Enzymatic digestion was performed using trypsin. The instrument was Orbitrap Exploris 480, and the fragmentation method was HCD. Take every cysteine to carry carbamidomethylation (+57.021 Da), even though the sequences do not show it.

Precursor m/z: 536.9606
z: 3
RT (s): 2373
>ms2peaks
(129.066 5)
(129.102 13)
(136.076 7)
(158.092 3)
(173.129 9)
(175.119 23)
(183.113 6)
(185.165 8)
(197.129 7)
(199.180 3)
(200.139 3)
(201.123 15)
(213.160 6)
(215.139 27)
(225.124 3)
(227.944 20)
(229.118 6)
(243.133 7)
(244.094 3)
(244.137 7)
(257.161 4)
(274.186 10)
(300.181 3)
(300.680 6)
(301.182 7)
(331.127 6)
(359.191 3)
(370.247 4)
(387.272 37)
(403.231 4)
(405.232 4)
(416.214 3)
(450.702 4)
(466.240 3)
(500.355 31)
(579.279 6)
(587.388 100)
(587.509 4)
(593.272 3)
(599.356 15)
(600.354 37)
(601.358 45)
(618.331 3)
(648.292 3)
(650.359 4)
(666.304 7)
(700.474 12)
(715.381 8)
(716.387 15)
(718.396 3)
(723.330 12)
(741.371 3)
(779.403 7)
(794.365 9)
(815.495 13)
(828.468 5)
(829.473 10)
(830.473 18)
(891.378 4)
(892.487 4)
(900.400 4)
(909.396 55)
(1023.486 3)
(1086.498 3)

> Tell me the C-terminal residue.
The residue is arginine (R).

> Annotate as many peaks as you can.
y1 175.12, y2 274.19, y3 387.27, y4 500.36, y5 587.39, y6 700.47, y7 815.50, b3 359.19, b4 416.21, b5 579.28, b6 666.30, b7 723.33, b8 794.37, b9 909.40, y1-NH3 158.09, y2-NH3 257.16, y3-NH3 370.25, b6-H2O 648.29, b9-H2O 891.38, internal GA 129.07, internal IS-CO 173.13, internal IS-H2O 183.11, internal IV-CO 185.17, internal IS 201.12, internal IV 213.16, internal DI 229.12, internal GAD 244.09, internal SGAD 331.13, imm(Y) 136.08

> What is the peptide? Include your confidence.
KTEGYSGADISIIVR 99%